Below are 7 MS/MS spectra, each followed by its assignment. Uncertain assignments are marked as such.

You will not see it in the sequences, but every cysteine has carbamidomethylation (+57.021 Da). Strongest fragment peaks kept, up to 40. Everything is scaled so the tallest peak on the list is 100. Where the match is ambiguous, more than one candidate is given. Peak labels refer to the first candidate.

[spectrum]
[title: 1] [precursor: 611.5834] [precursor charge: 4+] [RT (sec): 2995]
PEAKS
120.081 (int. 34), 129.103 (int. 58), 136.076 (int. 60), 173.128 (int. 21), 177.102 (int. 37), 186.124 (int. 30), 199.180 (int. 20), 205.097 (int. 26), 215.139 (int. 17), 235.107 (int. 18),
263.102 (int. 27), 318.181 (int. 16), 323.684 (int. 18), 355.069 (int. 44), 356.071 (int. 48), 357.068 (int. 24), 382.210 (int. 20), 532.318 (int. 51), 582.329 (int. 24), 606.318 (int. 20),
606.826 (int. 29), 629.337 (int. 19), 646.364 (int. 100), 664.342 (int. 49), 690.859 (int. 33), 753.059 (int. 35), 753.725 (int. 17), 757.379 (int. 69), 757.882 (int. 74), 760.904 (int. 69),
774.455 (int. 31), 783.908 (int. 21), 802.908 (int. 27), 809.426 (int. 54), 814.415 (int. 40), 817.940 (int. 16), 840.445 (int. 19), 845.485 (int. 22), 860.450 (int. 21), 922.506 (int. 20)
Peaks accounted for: 129.103: y(1)-H2O; 136.076: imm(Y); 186.124: b(2); 215.139: internal-TL; 318.181: b(6)++; 323.684: y(6)++; 382.210: b(7)++; 532.318: y(5); 582.329: b(11)++; 606.826: prec-H2O++++; 629.337: y(6)-NH3; 646.364: y(6); 690.859: y(12)++; 753.059: y(20)+++; 760.904: b(14)++; 783.908: y(14)++; 809.426: y(7); 840.445: y(15)++; 922.506: y(8)
Proposed sequence: GKNVVHQLSVTLEDLYNGATRK via the M+1 peak 90%
Protein match: DnaJ homolog subfamily A member 1 (DNAJA1, P31689)

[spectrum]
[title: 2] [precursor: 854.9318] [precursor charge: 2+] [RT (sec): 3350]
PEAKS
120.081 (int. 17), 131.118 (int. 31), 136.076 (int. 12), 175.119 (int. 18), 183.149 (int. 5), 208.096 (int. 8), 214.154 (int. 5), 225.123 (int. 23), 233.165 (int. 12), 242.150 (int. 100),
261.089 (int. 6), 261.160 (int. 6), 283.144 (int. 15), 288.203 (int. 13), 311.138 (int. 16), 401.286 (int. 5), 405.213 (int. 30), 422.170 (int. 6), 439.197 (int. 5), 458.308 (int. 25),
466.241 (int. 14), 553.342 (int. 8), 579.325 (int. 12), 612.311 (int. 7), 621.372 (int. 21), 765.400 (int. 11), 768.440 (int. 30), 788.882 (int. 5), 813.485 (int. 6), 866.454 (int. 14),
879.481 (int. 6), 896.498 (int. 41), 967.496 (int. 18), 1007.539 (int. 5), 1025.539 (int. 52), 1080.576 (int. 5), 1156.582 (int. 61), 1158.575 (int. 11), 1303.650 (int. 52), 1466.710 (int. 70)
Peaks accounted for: 120.081: imm(F); 136.076: imm(Y); 175.119: y(1); 214.154: a(2); 225.123: b(2)-NH3; 242.150: b(2); 261.089: internal-ME; 283.144: internal-YF-CO; 288.203: y(2); 311.138: internal-YF; 401.286: y(3); 405.213: b(3); 439.197: internal-QYF; 458.308: y(4); 621.372: y(5); 768.440: y(6); 788.882: y(12)-H2O++; 896.498: y(7); 1007.539: y(8)-H2O; 1025.539: y(8); 1156.582: y(9); 1303.650: y(10); 1466.710: y(11)
Proposed sequence: LQYFMEQFYGIIR via the M+1 peak 90%
Protein match: DNA-dependent protein kinase catalytic subunit (PRKDC, P78527)

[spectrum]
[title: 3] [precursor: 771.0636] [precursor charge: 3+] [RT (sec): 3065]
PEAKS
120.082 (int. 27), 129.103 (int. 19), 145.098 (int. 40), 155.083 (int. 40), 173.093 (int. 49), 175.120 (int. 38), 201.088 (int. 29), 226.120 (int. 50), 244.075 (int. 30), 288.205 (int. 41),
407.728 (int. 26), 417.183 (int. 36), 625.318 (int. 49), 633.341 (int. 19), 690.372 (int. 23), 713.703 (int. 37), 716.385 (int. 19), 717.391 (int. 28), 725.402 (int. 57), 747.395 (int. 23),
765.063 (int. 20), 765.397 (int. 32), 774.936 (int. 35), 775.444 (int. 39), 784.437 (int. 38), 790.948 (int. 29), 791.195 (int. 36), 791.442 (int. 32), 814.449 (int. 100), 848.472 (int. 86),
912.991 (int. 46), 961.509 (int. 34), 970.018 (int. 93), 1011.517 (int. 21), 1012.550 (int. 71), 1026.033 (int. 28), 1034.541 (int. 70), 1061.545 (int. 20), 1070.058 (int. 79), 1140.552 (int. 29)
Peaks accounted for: 120.082: imm(F); 129.103: y(1)-H2O; 145.098: a(2); 155.083: b(2)-H2O; 173.093: b(2); 201.088: internal-AE; 226.120: b(3)-H2O; 713.703: y(19)+++; 725.402: y(13)++; 765.063: prec-H2O+++; 765.397: prec-NH3+++; 774.936: y(14)++; 775.444: y(14)++ isotope; 848.472: y(15)++; 912.991: y(16)++; 961.509: y(17)-NH3++; 970.018: y(17)++; 1026.033: y(18)-NH3++; 1034.541: y(18)++; 1061.545: y(19)-NH3++; 1070.058: y(19)++
Proposed sequence: TAAENEFVLLKKDVDAAYAN(deam)K 90%
Protein match: Keratin, type II cytoskeletal 71 (KRT71, Q3SY84)

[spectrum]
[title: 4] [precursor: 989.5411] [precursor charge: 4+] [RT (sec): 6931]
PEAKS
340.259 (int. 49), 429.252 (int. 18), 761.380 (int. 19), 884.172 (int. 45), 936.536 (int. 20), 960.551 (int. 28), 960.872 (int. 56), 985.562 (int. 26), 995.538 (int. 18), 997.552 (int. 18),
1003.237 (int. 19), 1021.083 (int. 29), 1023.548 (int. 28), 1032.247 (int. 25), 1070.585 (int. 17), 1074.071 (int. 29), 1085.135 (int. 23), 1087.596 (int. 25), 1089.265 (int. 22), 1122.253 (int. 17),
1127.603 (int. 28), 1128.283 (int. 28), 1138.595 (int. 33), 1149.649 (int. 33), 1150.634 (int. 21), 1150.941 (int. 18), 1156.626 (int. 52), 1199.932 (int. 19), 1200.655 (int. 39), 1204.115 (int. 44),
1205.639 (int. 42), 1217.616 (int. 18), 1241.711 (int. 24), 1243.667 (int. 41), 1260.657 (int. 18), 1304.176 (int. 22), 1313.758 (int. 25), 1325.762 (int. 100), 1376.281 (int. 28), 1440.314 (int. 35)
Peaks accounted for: 340.259: b(3); 884.172: y(25)+++; 960.551: y(28)+++; 985.562: y(18)++; 1003.237: y(29)+++; 1021.083: y(19)++; 1032.247: y(30)+++; 1085.135: y(20)++; 1089.265: y(32)+++; 1127.603: y(33)+++; 1149.649: y(21)++; 1156.626: y(34)+++; 1205.639: y(35)+++; 1241.711: y(23)++; 1325.762: y(25)++; 1376.281: y(26)++; 1440.314: y(28)++
Proposed sequence: LLLFSDGNSQGATPAAIEKAVQEAQRAGIEIFVVVVGR via the M+1 peak 65%; LLLFSDGN(deam)SQGATPAAIEKAVQEAQRAGIEIFVVVVGR 15%; LLLFSDGNSQ(deam)GATPAAIEKAVQEAQRAGIEIFVVVVGR 10%
Protein match: Collagen alpha-1(VI) chain (COL6A1, P12109)

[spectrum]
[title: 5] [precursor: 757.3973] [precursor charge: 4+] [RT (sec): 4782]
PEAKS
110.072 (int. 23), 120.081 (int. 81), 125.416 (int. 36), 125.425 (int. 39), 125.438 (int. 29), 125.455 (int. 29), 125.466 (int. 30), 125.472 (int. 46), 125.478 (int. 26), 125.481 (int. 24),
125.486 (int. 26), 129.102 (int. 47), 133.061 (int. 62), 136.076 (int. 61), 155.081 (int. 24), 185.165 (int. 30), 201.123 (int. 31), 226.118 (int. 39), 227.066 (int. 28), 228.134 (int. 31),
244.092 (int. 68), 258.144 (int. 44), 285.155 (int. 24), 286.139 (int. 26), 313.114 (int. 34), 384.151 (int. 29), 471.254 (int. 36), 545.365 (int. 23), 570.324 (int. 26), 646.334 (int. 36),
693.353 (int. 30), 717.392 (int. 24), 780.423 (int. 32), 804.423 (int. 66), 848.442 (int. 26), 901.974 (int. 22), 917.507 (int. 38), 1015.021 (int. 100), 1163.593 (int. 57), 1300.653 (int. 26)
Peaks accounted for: 110.072: imm(H); 120.081: imm(F); 129.102: y(1)-H2O; 136.076: imm(Y); 227.066: b(2)-NH3; 228.134: internal-GVA; 244.092: b(2); 258.144: internal-SAV; 285.155: internal-VQG; 286.139: internal-EGV; 313.114: b(3)-H2O; 384.151: b(4)-H2O; 545.365: y(5); 901.974: y(16)++; 1015.021: y(18)++; 1163.593: y(10); 1300.653: y(11)
Proposed sequence: DQSAVVVQGLPEGVAFKHPENYDLATLK via the M+1 peak 60%; something unlisted 40%

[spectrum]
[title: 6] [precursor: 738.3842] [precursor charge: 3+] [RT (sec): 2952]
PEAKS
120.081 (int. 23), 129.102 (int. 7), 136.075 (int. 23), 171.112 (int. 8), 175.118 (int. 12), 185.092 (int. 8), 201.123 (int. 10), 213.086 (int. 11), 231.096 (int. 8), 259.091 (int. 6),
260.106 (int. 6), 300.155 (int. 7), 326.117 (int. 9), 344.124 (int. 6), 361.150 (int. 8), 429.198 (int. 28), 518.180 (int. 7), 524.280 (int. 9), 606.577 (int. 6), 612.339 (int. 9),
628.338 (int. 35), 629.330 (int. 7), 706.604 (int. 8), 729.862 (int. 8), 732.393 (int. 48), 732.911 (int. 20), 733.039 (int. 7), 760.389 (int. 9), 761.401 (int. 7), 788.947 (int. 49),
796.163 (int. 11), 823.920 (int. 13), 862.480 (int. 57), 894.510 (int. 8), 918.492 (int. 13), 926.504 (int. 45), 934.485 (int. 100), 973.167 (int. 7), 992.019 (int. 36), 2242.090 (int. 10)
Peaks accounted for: 120.081: imm(F); 136.075: imm(Y); 175.118: y(1); 213.086: b(2)-H2O; 231.096: b(2); 260.106: internal-MQ; 344.124: b(3)-H2O; 361.150: internal-TMQ; 732.393: y(12)++; 788.947: y(13)++; 862.480: y(14)++; 894.510: y(7); 926.504: y(15)++; 992.019: y(16)++
Proposed sequence: ETMQFLNDRLASYLEKVR 85%; something unlisted 15%

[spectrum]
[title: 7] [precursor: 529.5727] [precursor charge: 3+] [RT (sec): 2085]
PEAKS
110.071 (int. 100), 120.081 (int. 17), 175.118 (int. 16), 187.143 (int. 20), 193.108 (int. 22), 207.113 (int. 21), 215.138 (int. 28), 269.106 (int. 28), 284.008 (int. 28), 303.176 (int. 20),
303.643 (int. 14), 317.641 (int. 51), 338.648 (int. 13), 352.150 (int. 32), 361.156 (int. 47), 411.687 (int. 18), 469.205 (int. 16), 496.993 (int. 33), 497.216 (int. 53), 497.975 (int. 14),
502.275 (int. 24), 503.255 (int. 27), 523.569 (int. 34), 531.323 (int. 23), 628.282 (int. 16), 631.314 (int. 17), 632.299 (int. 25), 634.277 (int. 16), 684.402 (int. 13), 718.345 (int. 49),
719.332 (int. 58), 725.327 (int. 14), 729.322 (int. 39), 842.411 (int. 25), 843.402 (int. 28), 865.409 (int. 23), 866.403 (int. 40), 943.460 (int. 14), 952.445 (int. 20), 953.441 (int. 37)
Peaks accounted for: 110.071: imm(H); 120.081: imm(F); 175.118: y(1); 269.106: b(2); 303.176: y(3); 317.641: b(5)++; 352.150: b(6)-H2O++; 361.156: b(6)++; 469.205: b(8)-H2O++; 497.216: b(4); 503.255: y(5); 523.569: prec-H2O+++; 632.299: y(6); 634.277: b(5); 719.332: y(7); 725.327: y(13)++; 866.403: y(8); 953.441: y(9)
Proposed sequence: HMVEHSFSEAQ(deam)GAR 75%; HMVEHSFSEAQGAR via the M+1 peak 20%
A deamidated peptide is hard to tell from a heavier isotope of the unmodified one.
Protein match: Matrilin-4 (MATN4, O95460)

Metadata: The origin of the sample is Homo sapiens. For digestion, trypsin was used. Note that fragmentation was by HCD.